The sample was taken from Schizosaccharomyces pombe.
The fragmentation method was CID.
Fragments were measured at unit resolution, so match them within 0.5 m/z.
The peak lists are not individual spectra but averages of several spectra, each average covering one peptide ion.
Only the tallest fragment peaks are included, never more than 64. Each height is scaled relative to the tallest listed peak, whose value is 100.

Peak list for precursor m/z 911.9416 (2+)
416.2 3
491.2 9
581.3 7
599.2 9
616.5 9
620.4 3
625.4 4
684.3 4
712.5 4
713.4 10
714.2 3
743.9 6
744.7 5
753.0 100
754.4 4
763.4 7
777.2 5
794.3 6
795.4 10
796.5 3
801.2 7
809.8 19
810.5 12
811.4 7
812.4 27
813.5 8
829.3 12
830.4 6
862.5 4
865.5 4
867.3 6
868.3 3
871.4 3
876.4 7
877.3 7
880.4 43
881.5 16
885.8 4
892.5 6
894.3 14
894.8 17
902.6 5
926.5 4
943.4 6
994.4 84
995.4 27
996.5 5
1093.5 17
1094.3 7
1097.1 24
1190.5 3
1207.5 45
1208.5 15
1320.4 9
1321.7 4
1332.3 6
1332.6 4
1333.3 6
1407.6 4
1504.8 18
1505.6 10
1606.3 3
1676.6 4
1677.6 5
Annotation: 491.2 y4, 880.4 y7 +PYE, 994.4 y8 +N, 1093.5 y9 +V, 1207.5 y10 +N, 1407.6 y12 +SL, 1504.8 y13 +P, 753.0 y13²⁺, 809.8 y14²⁺ +N, 416.2 b4, 829.3 b8, 943.4 b9 +N, 1332.6 b12 +PYE, 1676.6 b15 +SWA, 1190.5 y10-NH3, 599.2 b6-NH3, 713.4 b7-NH3, 812.4 b8-NH3, 926.5 b9-NH3, 813.5 b8-NH3 iso1, 830.4 b8 iso1, 881.5 y7 iso1, 995.4 y8 iso1, 1094.3 y9 iso1, 1208.5 y10 iso1, 1677.6 b15 iso1
What it could be:
1. GFNPSLNVNPYESWAK: 0.99
PTMs: none | Formula: C84H119N21O25 | Calculated monoisotopic mass: 1821.8686 Da | Taxon: Schizosaccharomyces pombe | Order not shown by the fragments: G1-F2, S5-L6, P10-E12, S13-A15